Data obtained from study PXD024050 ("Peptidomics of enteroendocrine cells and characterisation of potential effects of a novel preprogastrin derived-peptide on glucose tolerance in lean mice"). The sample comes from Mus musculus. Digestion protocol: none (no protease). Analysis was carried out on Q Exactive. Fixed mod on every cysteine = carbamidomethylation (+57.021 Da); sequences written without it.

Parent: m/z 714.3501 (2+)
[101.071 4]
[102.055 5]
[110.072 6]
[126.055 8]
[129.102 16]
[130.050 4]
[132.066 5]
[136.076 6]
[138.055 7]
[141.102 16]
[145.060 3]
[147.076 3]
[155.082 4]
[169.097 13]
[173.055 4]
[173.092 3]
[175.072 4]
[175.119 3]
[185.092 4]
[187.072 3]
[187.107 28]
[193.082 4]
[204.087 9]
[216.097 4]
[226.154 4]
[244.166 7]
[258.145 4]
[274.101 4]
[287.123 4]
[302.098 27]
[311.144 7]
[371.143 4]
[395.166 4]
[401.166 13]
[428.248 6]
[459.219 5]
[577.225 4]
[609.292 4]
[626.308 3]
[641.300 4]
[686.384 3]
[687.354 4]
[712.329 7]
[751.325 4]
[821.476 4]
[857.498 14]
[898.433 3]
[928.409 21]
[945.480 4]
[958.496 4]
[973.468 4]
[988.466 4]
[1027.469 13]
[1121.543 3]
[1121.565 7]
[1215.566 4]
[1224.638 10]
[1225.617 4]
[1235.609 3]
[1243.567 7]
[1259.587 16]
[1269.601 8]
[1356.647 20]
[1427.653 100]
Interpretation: APPTRGPPPSYGGSS, 0.90
Modified residues: none | Elemental formula: C62H94N18O21 | Precursor mass error: +1.1 ppm | Share of listed intensity explained: 19% | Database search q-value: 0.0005 | Order not shown by the fragments: P3-P7, P8-S10
Annotated peaks: imm Y at 136.08; a2 at 141.10; b2 at 169.10; y2-H2O at 175.07; y2 at 193.08; b13-H2O²⁺ at 609.29; y8 at 751.33; b10 at 958.50; b11 at 1121.57; b13 at 1235.61; y13 at 1259.59; y14 at 1356.65